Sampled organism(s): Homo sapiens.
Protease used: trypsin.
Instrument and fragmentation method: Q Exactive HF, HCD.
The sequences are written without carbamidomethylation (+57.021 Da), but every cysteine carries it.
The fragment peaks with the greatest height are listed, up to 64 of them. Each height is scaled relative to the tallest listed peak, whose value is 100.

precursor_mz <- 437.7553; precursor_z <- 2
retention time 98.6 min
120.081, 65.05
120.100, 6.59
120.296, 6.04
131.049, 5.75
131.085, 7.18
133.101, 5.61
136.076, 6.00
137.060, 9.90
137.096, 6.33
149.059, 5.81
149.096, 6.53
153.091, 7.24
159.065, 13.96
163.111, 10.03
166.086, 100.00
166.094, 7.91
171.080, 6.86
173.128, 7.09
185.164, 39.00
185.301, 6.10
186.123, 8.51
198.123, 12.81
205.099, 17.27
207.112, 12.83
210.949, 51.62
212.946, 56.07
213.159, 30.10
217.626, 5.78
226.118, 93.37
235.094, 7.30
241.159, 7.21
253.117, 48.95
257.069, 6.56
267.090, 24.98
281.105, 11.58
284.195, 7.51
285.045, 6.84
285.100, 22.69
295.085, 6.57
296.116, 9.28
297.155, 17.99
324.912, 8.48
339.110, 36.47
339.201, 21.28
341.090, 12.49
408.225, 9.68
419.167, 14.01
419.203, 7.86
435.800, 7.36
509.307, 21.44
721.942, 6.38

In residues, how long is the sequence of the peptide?
Residues: 8.

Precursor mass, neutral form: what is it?
In daltons, 873.496, from (m/z − 1.00728) × 2.

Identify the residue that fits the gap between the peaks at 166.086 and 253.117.
Observed difference: 87.031. Matching residue: serine (S). Residue mass: 87.032.

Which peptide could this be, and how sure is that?
* VLAPQISF (firm, 98%)

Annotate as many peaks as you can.
* 120.081 = imm F
* 166.086 = y1
* 185.164 = a2
* 213.159 = b2
* 253.117 = y2
* 284.195 = b3
* 297.155 = internal-APQ
* 339.201 = internal-PQI
* 509.307 = b5

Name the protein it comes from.
Ribosyldihydronicotinamide dehydrogenase [quinone] (NQO2, P16083), residues 184 to 191.

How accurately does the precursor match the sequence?
We calculate m/z 437.7553, so the error is 0.0 ppm.

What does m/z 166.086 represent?
m/z 166.086 is y1: the last residue (F), charge 1+.